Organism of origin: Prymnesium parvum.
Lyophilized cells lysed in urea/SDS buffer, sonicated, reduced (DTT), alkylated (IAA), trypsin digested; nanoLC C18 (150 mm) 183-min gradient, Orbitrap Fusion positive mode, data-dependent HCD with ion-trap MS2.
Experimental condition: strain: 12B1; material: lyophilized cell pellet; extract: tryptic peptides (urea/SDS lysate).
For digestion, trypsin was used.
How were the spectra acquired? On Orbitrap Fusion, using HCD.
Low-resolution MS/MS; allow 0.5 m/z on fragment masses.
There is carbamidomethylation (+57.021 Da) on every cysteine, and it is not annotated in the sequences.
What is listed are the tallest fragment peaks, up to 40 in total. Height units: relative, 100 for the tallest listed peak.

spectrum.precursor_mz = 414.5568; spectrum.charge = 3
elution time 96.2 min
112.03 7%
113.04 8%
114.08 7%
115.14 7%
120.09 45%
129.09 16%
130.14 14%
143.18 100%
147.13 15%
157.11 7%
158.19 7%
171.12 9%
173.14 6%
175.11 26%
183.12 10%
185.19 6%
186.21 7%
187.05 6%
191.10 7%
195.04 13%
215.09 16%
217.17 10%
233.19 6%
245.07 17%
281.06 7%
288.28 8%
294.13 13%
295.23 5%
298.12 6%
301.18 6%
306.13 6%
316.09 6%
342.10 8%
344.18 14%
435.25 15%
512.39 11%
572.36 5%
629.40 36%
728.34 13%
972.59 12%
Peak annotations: 175.11 is y1+ +R; 288.28 is y2+ +L; 435.25 is y3+ +F; 572.36 is y4+ +H; 629.40 is y5+ +G; 728.34 is y6+ +V; 972.59 is y8+ +DE; 171.12 is b2+ +GI; 157.11 is y1-H2O+; 158.19 is y1-NH3+; 298.12 is b6-H2O++; 143.18 is a2+; 120.09 is F immonium
Ranked matches: {"GIVDEVGHFLR": 0.99}
Modifications: none | Chemical formula: C56H88N16O16 | Precursor error: -6.3 ppm | Backbone bonds with an ion: 8 of 10 | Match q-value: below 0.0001 | Protein: Protein kinase domain-containing protein (AB1Y20_016523, A0AB34ID12) | Protein positions: 365-375 | Neutral mass: 1240.649 Da